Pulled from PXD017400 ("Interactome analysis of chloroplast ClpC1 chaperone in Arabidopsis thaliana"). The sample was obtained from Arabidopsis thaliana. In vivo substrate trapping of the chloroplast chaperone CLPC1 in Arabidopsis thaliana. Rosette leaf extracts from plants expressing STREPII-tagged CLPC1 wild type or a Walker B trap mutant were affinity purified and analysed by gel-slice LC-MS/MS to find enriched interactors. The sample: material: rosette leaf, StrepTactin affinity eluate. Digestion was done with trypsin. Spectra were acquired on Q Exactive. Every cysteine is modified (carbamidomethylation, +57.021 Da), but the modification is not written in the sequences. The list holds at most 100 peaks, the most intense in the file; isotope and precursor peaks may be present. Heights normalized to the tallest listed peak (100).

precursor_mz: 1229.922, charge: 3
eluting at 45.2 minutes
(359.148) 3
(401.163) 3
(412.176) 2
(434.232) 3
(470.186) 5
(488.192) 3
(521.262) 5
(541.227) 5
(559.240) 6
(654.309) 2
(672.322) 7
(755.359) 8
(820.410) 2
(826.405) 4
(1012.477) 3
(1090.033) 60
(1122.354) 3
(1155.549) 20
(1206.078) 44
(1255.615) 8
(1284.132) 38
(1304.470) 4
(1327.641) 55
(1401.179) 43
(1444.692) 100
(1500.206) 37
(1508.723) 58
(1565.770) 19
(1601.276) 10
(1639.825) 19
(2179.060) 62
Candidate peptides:
1. SAAEEALQSFSGVTMPNAEQPFRLNWASFSTGEK 99%
Modifications: none; Theoretical neutral mass: 3686.7311 Da; Bonds covered: 16 of 33; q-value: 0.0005; Observed mass: 3686.744 Da
Peak assignments:
434.232: y4
470.186: b5-H2O
521.262: y5
541.227: b6-H2O
559.240: b6
654.309: b7-H2O
672.322: b7
755.359: y7
820.410: y14²⁺
826.405: y8
1012.477: y9
1090.033: y19²⁺
1155.549: y20²⁺
1206.078: y21²⁺
1255.615: y22²⁺
1284.132: y23²⁺
1327.641: y24²⁺
1401.179: y25²⁺
1444.692: y26²⁺
1500.206: y27-NH3²⁺
1508.723: y27²⁺
1639.825: y14
2179.060: y19